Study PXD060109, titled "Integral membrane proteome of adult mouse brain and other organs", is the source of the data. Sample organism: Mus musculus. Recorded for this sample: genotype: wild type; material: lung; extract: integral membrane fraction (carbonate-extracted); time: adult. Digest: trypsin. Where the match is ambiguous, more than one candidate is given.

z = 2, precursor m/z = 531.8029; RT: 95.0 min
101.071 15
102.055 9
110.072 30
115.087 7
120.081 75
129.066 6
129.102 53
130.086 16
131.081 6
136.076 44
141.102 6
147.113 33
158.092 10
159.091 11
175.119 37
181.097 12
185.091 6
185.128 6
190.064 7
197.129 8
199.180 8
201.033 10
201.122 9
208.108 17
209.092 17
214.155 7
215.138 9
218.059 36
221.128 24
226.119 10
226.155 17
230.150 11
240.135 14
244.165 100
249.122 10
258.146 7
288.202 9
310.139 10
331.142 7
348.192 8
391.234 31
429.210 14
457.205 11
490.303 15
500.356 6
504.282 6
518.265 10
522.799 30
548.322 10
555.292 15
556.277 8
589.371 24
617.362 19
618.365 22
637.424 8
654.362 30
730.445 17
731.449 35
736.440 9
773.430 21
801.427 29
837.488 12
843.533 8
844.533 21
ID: QPTFVVFPK (confident, 99%)
Mods: none; Chemical formula: C53H79N11O12; Matched intensity: 54%
Explained peaks: 101.071 a1, 120.081 imm. F, 129.102 y1-H2O, 130.086 y1-NH3, 147.113 y1, 208.108 b2-H2O, 209.092 b2-NH3, 221.128 internal TF-CO, 226.119 b2, 226.155 y2-H2O, 244.165 y2, 249.122 internal TF, 310.139 b3-NH3, 348.192 internal TFV, 391.234 y3, 457.205 b4-NH3, 490.303 y4, 522.799 precursor-H2O++, 555.292 b5-H2O, 556.277 b5-NH3, 589.371 y5, 654.362 b6-H2O, 736.440 y6, 801.427 b7-H2O, 837.488 y7
Apparently also in the isolation window: GC[Carbamidomethyl]ILTLVER [z=2] - 175.119 y1, 218.059 b2, 331.142 b3, 617.362 y5, 730.445 y6, 843.533 y7